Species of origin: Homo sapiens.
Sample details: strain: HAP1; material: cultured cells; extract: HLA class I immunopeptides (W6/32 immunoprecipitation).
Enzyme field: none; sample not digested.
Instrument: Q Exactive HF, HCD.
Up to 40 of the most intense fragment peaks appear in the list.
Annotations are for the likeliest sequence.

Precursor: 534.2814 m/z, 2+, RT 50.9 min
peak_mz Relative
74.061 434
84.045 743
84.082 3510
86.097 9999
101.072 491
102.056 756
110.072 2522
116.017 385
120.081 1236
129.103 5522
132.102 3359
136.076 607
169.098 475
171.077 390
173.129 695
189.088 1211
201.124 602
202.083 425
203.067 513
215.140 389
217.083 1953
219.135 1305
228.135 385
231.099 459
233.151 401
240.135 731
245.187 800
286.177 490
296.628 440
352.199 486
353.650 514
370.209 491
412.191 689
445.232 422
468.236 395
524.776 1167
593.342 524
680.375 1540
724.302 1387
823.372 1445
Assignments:
y1 +L 132.102
y2 +I 245.187
b6 724.302
b7 +V 823.372
b7^2+ 412.191
b5-18^2+ 296.628
b6-18^2+ 353.650
internal SN 202.083
E-18 immonium 84.045
L/I immonium 86.097
Q immonium 101.072
E immonium 102.056
H immonium 110.072
Suggested sequence: HEQQSNVIL
Chance of being right: 0.80
Alternative assignments: SYMIDNVIL - 0.10
Different peptides fit this precursor.
Neutral mass: 1066.548 Da